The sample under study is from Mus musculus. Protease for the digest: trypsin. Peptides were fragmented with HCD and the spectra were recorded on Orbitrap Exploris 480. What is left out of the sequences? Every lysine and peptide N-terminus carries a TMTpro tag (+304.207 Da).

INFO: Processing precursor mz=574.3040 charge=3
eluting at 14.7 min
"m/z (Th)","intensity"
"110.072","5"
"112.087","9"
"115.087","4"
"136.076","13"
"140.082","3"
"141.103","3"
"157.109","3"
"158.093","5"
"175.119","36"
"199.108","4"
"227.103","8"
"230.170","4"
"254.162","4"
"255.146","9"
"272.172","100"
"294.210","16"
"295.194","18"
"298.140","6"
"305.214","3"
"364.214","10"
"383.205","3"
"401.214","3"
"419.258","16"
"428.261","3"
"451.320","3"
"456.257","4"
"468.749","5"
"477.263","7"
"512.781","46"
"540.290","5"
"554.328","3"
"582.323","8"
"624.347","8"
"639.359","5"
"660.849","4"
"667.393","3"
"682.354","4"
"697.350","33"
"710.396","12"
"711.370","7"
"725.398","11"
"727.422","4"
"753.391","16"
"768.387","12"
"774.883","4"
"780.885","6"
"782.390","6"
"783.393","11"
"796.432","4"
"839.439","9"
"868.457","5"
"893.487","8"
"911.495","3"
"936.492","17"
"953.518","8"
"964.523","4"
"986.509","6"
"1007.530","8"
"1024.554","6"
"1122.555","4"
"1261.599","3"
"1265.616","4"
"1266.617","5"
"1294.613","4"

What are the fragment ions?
{"112.087": "Imm-R-NH3", "136.076": "Imm-Y", "157.109": "y1-H2O", "158.093": "y1-NH3", "175.119": "y1", "199.108": "int PE-CO", "227.103": "int PE", "254.162": "y2-H2O", "255.146": "y2-NH3", "272.172": "y2", "298.140": "int APE", "305.214": "intact tag", "364.214": "y6^2+", "383.205": "y3-H2O", "401.214": "y3", "419.258": "b1", "456.257": "int EAVR", "468.749": "y8-NH3^2+", "477.263": "y8^2+", "512.781": "y9^2+", "540.290": "y4-NH3", "554.328": "a2", "582.323": "b2", "639.359": "y5-NH3", "660.849": "b9^2+", "682.354": "int PEAVRE", "697.350": "b3", "710.396": "y6-NH3", "727.422": "y6", "768.387": "b4", "839.439": "y7-NH3", "936.492": "y8-NH3", "953.518": "y8", "1007.530": "y9-NH3", "1024.554": "y9", "1122.555": "y10-NH3"}

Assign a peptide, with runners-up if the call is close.
NYDAPEAVREPR
Probability: 0.99